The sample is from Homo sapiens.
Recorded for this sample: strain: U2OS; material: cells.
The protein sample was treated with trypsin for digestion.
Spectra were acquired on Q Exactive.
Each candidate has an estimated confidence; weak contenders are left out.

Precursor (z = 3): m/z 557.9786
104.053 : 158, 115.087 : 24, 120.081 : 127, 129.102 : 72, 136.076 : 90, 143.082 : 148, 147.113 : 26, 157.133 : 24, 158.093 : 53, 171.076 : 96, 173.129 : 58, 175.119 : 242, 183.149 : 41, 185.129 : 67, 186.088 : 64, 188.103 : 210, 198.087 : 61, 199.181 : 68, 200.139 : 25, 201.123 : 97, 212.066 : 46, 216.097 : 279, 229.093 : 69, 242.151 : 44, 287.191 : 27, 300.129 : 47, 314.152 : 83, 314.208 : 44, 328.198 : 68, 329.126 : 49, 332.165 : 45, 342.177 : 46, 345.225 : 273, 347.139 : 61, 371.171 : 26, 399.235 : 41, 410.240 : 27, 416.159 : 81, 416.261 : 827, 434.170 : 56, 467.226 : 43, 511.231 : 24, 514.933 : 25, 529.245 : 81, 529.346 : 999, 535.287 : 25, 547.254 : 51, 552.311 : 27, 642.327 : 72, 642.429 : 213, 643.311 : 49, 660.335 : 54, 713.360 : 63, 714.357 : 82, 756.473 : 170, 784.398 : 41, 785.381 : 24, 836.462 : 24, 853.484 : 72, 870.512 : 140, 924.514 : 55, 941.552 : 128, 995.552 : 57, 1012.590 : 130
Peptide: NTMSLLAANNLLAGLR [near certain, 99%]
PTMs: none
Molecular formula: C71H126N22O22S
Monoisotopic mass: 1670.9138 Da
Error: +0.1 ppm
Bonds covered: 13 of 15
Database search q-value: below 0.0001
From protein: Glyoxylate reductase/hydroxypyruvate reductase (GRHPR, Q9UBQ7)
Position in protein: 303-318
Measured neutral mass: 1670.914 Da
Ion assignments: M immonium = 104.053 | internal-AA-CO = 115.087 | internal-AA = 143.082 | internal-LA-CO = 157.133 | y1-NH3+ = 158.093 | internal-SL-CO = 173.129 | y1+ = 175.119 | internal-LA = 185.129 | internal-AN = 186.088 | a2+ = 188.103 | b2-H2O+ = 198.087 | internal-SL = 201.123 | b2+ = 216.097 | internal-NN = 229.093 | internal-LAG = 242.151 | internal-ANN = 300.129 | internal-MSL-H2O = 314.152 | internal-SLL = 314.208 | y3-NH3+ = 328.198 | b3-H2O+ = 329.126 | internal-MSL = 332.165 | internal-NNL = 342.177 | y3+ = 345.225 | b3+ = 347.139 | y4-NH3+ = 399.235 | b4-H2O+ = 416.159 | y4+ = 416.261 | b4+ = 434.170 | b5-H2O+ = 529.245 | y5+ = 529.346 | b5+ = 547.254 | b6-H2O+ = 642.327 | y6+ = 642.429 | b6-NH3+ = 643.311 | b6+ = 660.335 | b7-H2O+ = 713.360 | y7+ = 756.473 | b8-H2O+ = 784.398 | b8-NH3+ = 785.381 | parent++ = 836.462 | y8-NH3+ = 853.484 | y8+ = 870.512 | y9+ = 941.552 | y10+ = 1012.590